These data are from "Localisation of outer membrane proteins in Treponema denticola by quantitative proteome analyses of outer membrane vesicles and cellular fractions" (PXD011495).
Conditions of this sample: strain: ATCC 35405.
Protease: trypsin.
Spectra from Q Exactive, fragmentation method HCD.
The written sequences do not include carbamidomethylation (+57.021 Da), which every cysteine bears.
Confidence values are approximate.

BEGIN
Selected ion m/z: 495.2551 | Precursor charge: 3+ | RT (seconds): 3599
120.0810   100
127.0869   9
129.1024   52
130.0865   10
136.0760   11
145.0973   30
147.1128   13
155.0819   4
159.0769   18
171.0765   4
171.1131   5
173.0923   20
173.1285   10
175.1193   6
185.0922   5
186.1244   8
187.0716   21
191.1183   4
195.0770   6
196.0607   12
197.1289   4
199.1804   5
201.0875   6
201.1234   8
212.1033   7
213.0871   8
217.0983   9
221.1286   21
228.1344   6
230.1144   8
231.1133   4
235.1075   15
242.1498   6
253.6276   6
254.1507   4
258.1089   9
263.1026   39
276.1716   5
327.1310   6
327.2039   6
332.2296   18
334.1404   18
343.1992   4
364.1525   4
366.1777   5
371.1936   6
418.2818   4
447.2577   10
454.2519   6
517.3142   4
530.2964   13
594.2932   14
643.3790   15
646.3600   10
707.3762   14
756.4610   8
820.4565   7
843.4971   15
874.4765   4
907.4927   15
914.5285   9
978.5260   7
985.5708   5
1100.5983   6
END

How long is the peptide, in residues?
The peptide has 14 residues.

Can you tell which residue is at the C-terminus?
Lysine (K).

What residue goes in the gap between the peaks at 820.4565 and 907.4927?
Difference 87.0362, in line with serine (S) (residue mass 87.0320).

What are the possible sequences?
ATFDAASLLM(+15.99)DGKK
Probability correct: 99%

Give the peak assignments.
y1 147.1128
y3 332.2296
y4 447.2577
y5 594.2932
y6 707.3762
y7 820.4565
y8 907.4927
y8^2+ 454.2519
y9 978.5260
b2 173.0923
y1-18 129.1024
y1-17 130.0865
y5-64 530.2964
y6-64 643.3790
y7-64 756.4610
y8-64 843.4971
y9-64 914.5285
y10-64 985.5708
y11-64 1100.5983
b2-18 155.0819
a2 145.0973
internal AAS-18 212.1033
internal AAS 230.1144
internal DAA 258.1089
internal FDA 334.1404
internal AASL 343.1992
internal TFD 364.1525
imm(F) 120.0810

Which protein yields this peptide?
Small ribosomal subunit protein uS5 (rpsE, Q73PL5), residues 146 to 159.

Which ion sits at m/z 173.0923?
The identity of the m/z 173.0923 peak is b2: the first 2 residues (AT), charge 1+.

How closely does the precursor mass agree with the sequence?
theoretical_mz=495.2536; error=+3.1 ppm.

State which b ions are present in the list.
b2.